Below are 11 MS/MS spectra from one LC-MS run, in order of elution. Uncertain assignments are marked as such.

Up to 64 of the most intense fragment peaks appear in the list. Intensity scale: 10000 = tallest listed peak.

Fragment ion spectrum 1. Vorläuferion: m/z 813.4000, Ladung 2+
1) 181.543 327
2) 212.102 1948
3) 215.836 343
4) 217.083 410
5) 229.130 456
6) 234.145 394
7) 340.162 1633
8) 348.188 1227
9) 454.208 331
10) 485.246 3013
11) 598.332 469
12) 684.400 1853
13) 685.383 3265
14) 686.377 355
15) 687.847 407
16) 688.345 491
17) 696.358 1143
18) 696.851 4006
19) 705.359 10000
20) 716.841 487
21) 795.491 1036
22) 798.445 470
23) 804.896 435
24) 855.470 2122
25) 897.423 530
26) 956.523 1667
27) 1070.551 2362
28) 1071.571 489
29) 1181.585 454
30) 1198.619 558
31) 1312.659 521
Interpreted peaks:
y13++: 705.359
y13-NH3++: 696.851
y4: 485.246
y10: 1070.551
y8: 855.470
internal-PN: 212.102
y9: 956.523
internal-PNQ: 340.162
y3: 348.188
y13-H2O++: 696.358
y11: 1198.619
y12: 1312.659
y7: 798.445
y5: 598.332
y11-NH3: 1181.585
precursor-NH3++: 804.896
b2: 217.083
y2: 234.145
internal-PNQN: 454.208
Candidate peptides: {"TDPNQNTGISIHNSK": "99%"}
Mods: none
Calculated mass: 1624.7805 Da

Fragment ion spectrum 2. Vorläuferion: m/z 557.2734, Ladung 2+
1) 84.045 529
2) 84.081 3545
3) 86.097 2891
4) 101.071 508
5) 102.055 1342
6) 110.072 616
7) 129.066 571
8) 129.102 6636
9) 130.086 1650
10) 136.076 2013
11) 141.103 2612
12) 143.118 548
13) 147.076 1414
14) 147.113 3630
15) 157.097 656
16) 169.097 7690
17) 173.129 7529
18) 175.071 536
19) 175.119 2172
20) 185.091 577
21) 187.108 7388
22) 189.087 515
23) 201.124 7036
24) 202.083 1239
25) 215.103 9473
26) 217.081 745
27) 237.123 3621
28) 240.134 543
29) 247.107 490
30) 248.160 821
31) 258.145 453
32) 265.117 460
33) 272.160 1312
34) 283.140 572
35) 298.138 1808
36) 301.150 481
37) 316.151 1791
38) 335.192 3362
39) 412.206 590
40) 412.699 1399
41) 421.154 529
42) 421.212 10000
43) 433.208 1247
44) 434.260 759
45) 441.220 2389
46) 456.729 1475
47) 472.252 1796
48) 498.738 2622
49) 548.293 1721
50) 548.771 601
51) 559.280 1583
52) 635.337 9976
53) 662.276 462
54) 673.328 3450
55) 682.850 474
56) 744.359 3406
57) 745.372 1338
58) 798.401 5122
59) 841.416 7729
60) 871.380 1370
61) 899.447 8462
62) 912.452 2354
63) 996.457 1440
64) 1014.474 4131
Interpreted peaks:
y6: 635.337
b2: 215.103
y8: 899.447
a2: 187.108
y1-H2O: 129.102
y7: 798.401
y9: 1014.474
y1: 147.113
internal-TY-CO: 237.123
immonium K-NH3: 84.081
y3: 335.192
y9-H2O++: 498.738
y8-H2O++: 441.220
immonium Y: 136.076
b3-H2O: 298.138
b3: 316.151
y1-NH3: 130.086
y9-H2O: 996.457
internal-SN: 202.083
y2: 248.160
y4: 434.260
internal-DT: 217.081
internal-SNV-H2O: 283.140
internal-ST: 189.087
internal-TY-H2O: 247.107
internal-SNV: 301.150
b6-H2O: 662.276
internal-TY: 265.117
Candidate peptides: {"VDTYSNVSTK": "99%"}
Mods: none
Calculated mass: 1112.5350 Da

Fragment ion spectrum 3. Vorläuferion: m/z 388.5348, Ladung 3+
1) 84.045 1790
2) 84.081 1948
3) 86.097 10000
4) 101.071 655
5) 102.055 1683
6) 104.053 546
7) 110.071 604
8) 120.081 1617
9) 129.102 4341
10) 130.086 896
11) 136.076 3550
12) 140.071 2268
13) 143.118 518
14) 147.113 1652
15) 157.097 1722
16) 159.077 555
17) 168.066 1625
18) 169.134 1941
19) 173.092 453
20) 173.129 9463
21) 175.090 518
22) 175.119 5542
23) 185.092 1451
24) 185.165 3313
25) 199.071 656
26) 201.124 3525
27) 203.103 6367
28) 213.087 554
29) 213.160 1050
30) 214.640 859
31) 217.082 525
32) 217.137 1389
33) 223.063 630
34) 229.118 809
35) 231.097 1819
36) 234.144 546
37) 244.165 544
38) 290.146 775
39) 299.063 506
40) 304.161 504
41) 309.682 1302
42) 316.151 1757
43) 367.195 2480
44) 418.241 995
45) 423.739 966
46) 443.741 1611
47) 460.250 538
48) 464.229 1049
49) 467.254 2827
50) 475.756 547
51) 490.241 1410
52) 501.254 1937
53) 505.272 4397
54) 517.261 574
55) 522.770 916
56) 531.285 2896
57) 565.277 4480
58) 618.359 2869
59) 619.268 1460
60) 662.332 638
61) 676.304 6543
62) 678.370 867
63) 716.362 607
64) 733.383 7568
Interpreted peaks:
immonium L/I: 86.097
y6: 733.383
a2: 203.103
y1: 175.119
y4: 505.272
y5: 618.359
y8++: 467.254
y6++: 367.195
immonium K-NH3: 84.081
b2: 231.097
immonium E-H2O: 84.045
internal-SID: 316.151
immonium E: 102.055
y5++: 309.682
y3: 418.241
y7++: 423.739
y9-H2O++: 522.770
y2: 290.146
y6-NH3: 716.362
b2-H2O: 213.087
Candidate peptides: {"TESIDLSKDR": "99%"}
Mods: none
Calculated mass: 1162.5830 Da

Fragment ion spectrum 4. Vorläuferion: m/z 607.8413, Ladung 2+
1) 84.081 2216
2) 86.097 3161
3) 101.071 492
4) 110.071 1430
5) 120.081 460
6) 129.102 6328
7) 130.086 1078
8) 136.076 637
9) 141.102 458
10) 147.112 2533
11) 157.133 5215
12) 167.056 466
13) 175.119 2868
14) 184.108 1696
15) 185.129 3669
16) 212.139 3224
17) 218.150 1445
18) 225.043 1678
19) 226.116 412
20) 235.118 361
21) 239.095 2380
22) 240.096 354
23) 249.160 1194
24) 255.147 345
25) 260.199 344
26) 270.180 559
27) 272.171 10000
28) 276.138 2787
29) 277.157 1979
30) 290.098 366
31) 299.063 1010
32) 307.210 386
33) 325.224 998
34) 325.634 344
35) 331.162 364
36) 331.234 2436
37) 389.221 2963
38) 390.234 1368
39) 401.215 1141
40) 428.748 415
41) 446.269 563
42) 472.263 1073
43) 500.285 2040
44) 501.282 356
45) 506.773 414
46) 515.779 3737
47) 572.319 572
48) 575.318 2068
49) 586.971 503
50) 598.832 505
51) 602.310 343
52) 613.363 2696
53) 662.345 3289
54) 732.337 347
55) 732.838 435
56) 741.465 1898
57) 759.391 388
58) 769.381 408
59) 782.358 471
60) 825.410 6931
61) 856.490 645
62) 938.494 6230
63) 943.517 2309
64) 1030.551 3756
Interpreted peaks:
y2: 272.171
a2: 157.133
y9: 1030.551
y9++: 515.779
b2: 185.129
immonium L/I: 86.097
y1: 175.119
y5: 613.363
b9: 943.517
immonium K-NH3: 84.081
y4: 500.285
y6: 741.465
y3: 401.215
b9++: 472.263
y7: 856.490
y10++: 572.319
precursor-H2O++: 598.832
y7++: 428.748
y9-H2O++: 506.773
internal-SSD: 290.098
internal-SDK: 331.162
y2-NH3: 255.147
b6: 602.310
Candidate peptides: {"ALSSDKIVEPR": "99%"}
Mods: none
Calculated mass: 1213.6667 Da

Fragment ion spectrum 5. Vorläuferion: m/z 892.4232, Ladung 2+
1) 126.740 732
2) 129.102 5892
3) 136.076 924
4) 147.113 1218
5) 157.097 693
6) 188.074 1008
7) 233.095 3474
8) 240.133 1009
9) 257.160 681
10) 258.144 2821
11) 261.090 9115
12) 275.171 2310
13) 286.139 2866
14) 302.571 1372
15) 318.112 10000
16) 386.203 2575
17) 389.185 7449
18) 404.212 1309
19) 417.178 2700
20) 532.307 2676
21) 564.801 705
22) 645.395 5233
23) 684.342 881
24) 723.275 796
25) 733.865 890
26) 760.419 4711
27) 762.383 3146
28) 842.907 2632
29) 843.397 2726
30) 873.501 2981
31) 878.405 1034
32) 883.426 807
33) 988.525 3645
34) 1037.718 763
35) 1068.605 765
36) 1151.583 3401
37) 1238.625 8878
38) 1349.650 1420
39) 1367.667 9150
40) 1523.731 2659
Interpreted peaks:
b3: 318.112
y11: 1367.667
b2: 261.090
y10: 1238.625
a4: 389.185
y1-H2O: 129.102
y5: 645.395
y6: 760.419
y8: 988.525
a2: 233.095
y9: 1151.583
y13++: 762.383
y7: 873.501
internal-EGV: 286.139
y2-NH3: 258.144
b4: 417.178
y4: 532.307
y3-H2O: 386.203
y2: 275.171
y11-H2O: 1349.650
y3: 404.212
y1: 147.113
immonium Y: 136.076
y12++: 733.865
y11++: 684.342
precursor-H2O++: 883.426
internal-GV: 157.097
y2-H2O: 257.160
Candidate peptides: {"MEGVESYDIDIKEQK": "99%"}
Mods: none
Calculated mass: 1782.8346 Da

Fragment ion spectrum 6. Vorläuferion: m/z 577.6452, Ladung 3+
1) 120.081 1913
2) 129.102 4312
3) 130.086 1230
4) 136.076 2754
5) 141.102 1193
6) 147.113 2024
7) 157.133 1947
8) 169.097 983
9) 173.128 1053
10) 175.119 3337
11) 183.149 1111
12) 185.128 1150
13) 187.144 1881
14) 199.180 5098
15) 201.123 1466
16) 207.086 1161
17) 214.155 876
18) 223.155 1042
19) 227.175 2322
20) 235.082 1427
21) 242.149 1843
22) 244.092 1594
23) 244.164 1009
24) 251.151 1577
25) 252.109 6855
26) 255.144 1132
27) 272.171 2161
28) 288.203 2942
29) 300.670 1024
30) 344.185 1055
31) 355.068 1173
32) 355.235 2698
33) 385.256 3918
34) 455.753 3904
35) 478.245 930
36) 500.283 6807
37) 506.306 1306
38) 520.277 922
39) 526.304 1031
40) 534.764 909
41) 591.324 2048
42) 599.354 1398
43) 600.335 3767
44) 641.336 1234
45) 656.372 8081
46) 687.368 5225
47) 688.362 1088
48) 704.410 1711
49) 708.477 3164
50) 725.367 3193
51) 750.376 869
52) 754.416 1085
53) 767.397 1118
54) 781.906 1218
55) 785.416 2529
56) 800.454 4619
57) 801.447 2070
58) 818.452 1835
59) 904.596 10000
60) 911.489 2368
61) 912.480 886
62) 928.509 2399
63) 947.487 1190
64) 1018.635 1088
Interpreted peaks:
y1: 175.119
b2: 251.151
b5: 506.306
y5: 641.336
y4-NH3++: 255.144
y6: 754.416
a2: 223.155
y4: 526.304
Candidate peptides: {"HIALAVNEELDLHTR": "80%"}

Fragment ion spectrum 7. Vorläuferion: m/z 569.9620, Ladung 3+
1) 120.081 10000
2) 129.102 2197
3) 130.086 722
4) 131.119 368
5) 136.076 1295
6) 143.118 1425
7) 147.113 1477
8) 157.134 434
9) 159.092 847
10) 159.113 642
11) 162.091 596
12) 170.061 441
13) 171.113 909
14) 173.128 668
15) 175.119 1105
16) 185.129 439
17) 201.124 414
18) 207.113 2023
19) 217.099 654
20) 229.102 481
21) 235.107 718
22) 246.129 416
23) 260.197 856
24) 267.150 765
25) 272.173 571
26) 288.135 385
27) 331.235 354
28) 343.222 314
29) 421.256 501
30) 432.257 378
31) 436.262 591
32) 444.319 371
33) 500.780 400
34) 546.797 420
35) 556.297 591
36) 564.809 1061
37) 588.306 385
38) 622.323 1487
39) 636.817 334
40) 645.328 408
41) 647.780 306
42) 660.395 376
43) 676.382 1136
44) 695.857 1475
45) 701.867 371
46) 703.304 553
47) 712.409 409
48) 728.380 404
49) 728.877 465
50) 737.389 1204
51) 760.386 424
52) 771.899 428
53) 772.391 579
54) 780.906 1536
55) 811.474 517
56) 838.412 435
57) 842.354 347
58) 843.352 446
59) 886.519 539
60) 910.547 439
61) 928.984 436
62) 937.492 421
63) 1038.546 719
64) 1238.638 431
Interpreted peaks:
immonium F: 120.081
y1-H2O: 129.102
a2: 207.113
y14++: 780.906
y1: 147.113
immonium Y: 136.076
y13++: 737.389
y2: 260.197
y1-NH3: 130.086
y9: 1038.546
b2: 235.107
b2-H2O: 217.099
y13-NH3++: 728.877
internal-AL: 185.129
internal-AL-CO: 157.134
y14-H2O++: 771.899
y8: 937.492
y11++: 645.328
y13-H2O++: 728.380
y10++: 588.306
b3-H2O: 288.135
y6: 660.395
y4: 444.319
y12++: 701.867
y3: 331.235
y11-NH3++: 636.817
Candidate peptides: {"FSALNHTNYSELALK": "99%"}
Mods: none
Calculated mass: 1706.8628 Da

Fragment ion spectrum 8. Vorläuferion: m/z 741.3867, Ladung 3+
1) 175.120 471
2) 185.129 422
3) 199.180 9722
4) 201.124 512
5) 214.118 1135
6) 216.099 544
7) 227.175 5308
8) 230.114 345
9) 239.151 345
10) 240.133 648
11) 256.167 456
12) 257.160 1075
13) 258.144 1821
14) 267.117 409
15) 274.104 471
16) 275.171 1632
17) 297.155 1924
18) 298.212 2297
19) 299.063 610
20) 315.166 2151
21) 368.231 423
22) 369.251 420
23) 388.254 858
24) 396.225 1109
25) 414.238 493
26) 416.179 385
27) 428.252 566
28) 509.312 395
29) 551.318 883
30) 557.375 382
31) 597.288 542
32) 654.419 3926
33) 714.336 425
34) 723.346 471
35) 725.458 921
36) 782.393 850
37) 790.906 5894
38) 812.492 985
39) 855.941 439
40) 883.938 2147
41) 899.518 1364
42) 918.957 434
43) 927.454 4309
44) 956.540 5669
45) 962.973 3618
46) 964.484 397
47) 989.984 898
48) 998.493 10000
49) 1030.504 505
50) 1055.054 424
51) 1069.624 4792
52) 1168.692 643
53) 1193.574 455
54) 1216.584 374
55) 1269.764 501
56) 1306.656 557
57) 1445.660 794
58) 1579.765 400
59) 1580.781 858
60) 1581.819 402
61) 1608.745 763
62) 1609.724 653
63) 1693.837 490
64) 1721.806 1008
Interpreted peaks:
y18++: 998.493
a2: 199.180
y13++: 790.906
b2: 227.175
y16++: 927.454
y17++: 962.973
b3: 298.212
y15++: 883.938
y2-NH3: 258.144
y2: 275.171
y2-H2O: 257.160
y18-NH3++: 989.984
y4: 551.318
y3: 388.254
y13-NH3++: 782.393
internal-ASG: 216.099
internal-SGE: 274.104
internal-IAA: 256.167
internal-IA: 185.129
b4: 369.251
internal-AAS: 230.114
Candidate peptides: {"LIAASGEPGDRVQFTEYIQK": "90%"}
Mods: none
Calculated mass: 2221.1379 Da

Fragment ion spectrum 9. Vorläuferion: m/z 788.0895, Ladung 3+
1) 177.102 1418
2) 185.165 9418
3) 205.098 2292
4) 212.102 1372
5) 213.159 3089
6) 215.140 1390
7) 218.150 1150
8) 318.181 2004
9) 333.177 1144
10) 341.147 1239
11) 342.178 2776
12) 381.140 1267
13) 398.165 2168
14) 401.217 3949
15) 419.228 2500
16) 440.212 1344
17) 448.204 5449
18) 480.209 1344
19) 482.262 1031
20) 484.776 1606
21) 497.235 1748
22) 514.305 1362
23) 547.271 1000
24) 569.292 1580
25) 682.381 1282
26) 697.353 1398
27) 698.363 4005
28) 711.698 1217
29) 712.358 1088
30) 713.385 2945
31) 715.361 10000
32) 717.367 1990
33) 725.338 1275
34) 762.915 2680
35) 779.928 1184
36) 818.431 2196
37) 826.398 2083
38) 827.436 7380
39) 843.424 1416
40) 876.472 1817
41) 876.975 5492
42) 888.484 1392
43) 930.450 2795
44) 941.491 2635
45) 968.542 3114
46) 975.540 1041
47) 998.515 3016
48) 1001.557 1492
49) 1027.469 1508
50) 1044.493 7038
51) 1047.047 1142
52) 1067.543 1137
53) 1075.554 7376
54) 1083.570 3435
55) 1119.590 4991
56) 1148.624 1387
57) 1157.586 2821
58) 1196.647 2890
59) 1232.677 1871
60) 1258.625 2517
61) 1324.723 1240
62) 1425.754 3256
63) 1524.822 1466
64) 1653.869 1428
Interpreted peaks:
a2: 185.165
y15++: 827.436
y20++: 1075.554
y16++: 876.975
y19+++: 698.363
y10: 1083.570
y13: 1425.754
y9: 968.542
b2: 213.159
y18++: 998.515
y13++: 713.385
y11: 1196.647
y14++: 762.915
y17++: 941.491
y15-H2O++: 818.431
internal-GPNE: 398.165
y20+++: 717.367
y9++: 484.776
y5: 569.292
y14: 1524.822
y15: 1653.869
b17-H2O++: 888.484
internal-PN: 212.102
internal-PNEV: 440.212
y6: 682.381
y12: 1324.723
internal-PNE: 341.147
y2: 218.150
y6-NH3++: 333.177
y19++: 1047.047
y4: 482.262
Candidate peptides: {"IVGPNEVEVTQLDGTKLSYTAK": "99%"}
Mods: none
Calculated mass: 2361.2428 Da
Probably co-isolated: VNQIGSVTESIEAVK, charge 2, m/z 787.43; its peaks: b3 342.178, y8 876.472, y9 975.540, y11 1119.590, y12 1232.677

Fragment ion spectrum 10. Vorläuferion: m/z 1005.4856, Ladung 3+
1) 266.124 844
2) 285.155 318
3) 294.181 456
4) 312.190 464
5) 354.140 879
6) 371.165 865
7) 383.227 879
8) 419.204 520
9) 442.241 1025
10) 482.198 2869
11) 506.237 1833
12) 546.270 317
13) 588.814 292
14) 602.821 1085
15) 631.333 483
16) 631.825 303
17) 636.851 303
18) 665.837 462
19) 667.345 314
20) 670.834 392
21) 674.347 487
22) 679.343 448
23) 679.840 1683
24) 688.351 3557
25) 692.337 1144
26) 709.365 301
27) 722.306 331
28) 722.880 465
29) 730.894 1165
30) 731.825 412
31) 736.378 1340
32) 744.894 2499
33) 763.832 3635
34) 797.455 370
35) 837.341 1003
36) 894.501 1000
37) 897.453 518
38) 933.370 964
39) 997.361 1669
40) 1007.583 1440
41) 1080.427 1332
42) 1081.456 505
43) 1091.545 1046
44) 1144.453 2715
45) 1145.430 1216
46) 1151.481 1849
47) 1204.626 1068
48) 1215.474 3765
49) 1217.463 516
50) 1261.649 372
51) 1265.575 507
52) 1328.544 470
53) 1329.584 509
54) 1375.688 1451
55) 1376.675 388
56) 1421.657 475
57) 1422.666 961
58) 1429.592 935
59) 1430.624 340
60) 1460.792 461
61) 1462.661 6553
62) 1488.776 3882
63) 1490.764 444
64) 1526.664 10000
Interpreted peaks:
y13: 1526.664
y13-CH4SO: 1462.661
b14: 1488.776
y10: 1215.474
y13++: 763.832
b13++: 688.351
b4: 482.198
y9: 1144.453
b14++: 744.894
y10-CH4SO: 1151.481
y4: 506.237
b13-NH3++: 679.840
y8: 997.361
b13: 1375.688
b14-NH3++: 736.378
b6: 692.337
b11++: 602.821
b11: 1204.626
b10: 1091.545
y4-CH4SO: 442.241
y7: 837.341
y8-CH4SO: 933.370
y12: 1429.592
b3: 354.140
internal-PTIA: 383.227
internal-HQ: 266.124
y3: 419.204
b12++: 631.333
y11: 1328.544
internal-IPT: 312.190
internal-IPT-H2O: 294.181
b13-H2O++: 679.343
b12: 1261.649
y6: 722.306
internal-LGN: 285.155
b10++: 546.270
Candidate peptides: {"TDHQPIKEAALGNIPTIAFC(cam)DTDSPM(ox)R": "99%"}
Mods: carbamidomethylation on C20 and oxidation on M26
Calculated mass: 3013.4274 Da

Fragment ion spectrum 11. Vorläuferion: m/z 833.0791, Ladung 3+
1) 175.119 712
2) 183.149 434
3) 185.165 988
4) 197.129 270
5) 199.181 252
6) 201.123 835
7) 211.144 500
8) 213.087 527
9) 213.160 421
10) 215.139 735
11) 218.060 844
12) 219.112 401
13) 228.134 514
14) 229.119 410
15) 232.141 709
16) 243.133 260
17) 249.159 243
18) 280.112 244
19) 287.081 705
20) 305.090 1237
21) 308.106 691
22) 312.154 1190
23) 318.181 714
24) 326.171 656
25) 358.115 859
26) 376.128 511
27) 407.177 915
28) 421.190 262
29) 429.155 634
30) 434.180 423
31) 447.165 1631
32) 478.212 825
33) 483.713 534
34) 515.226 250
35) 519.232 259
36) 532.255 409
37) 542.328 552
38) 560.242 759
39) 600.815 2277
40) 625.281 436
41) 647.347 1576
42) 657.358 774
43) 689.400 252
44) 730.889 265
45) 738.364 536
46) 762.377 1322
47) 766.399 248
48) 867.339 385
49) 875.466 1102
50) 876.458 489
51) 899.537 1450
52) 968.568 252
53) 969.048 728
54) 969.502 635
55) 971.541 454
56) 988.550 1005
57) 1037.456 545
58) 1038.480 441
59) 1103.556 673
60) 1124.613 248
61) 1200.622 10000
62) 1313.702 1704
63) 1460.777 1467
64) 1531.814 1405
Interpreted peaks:
y11: 1200.622
y11++: 600.815
y12: 1313.702
b5: 447.165
y6: 647.347
y13: 1460.777
y14: 1531.814
y7: 762.377
b3: 305.090
y8: 875.466
y9: 988.550
internal-C(cam)FV: 407.177
b4-H2O: 358.115
b2: 218.060
internal-DI-CO: 201.123
internal-C(cam)FVA: 478.212
y12++: 657.358
b6: 560.242
internal-FVA: 318.181
y1: 175.119
y2: 232.141
b3-H2O: 287.081
internal-C(cam)F: 308.106
y10: 1103.556
internal-LPD: 326.171
y17++: 969.502
b5-H2O: 429.155
b10: 1037.456
internal-PD: 213.087
b4: 376.128
internal-LP: 211.144
internal-LP-CO: 183.149
internal-DI: 229.119
a6: 532.255
internal-AF: 219.112
b8: 867.339
y13++: 730.889
internal-IC(cam)F: 421.190
internal-C(cam)F-CO: 280.112
Candidate peptides: {"C(cam)GSAAIC(cam)FVAFLPDILDSKAEGR": "99%"}
Mods: carbamidomethylation on C1 and carbamidomethylation on C7
Calculated mass: 2496.2141 Da

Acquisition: Enzymatic digestion was performed using trypsin. Data were collected on Q Exactive HF.